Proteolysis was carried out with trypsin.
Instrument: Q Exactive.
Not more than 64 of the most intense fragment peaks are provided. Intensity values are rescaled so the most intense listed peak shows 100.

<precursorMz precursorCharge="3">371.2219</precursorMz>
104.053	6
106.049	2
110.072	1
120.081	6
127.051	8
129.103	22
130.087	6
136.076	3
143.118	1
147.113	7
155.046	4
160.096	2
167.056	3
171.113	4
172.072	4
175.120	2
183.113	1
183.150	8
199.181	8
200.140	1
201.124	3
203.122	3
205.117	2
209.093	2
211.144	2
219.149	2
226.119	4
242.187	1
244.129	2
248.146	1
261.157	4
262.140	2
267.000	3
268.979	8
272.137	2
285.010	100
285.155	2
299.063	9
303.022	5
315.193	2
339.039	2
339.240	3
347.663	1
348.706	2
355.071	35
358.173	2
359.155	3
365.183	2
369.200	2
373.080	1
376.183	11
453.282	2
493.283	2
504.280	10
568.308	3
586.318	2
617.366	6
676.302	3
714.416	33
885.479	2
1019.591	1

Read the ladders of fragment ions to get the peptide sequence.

The 3+ precursor ion, m/z 371.2219, has neutral mass 1110.644 Da.

y ladder, starting at 19.018 for water plus a proton, read from the C-terminus:
y1 147.113: +128.095 = K
y2 262.140: +115.027 = D
y3 376.183: +114.043 = N
y4 504.280: +128.097 = K
y5 617.366: +113.086 = L/I
y6 714.416: +97.050 = P
y8 885.479: +171.063 = possibly G + N
What remains between the final y ion and the whole peptide (MH+)? 226.17 = possibly L/I + L/I

That gives <gap 226.17><gap 171.063>PLKNDK; these steps do not settle the rest. Leu and Ile weigh the same, so both are written L.

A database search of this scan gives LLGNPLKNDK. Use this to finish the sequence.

226.17 = LL (calculated 226.168)
171.063 = GN (calculated 171.064)
The whole peptide comes to 1110.640 Da, against 1110.644 measured.

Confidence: almost certain
Fragment annotation: 147.113 = y_1, 262.140 = y_2, 376.183 = y_3, 504.280 = y_4, 617.366 = y_5, 714.416 = y_6, 885.479 = y_8, 129.103 = y_1-H2O, 130.087 = y_1-NH3, 244.129 = y_2-H2O, 358.173 = y_3-H2O, 359.155 = y_3-NH3, 348.706 = y_6-H2O++, 199.181 = a_2, 285.155 = int LGN, 339.240 = int PLK, 453.282 = int NPLK, 568.308 = int PLKND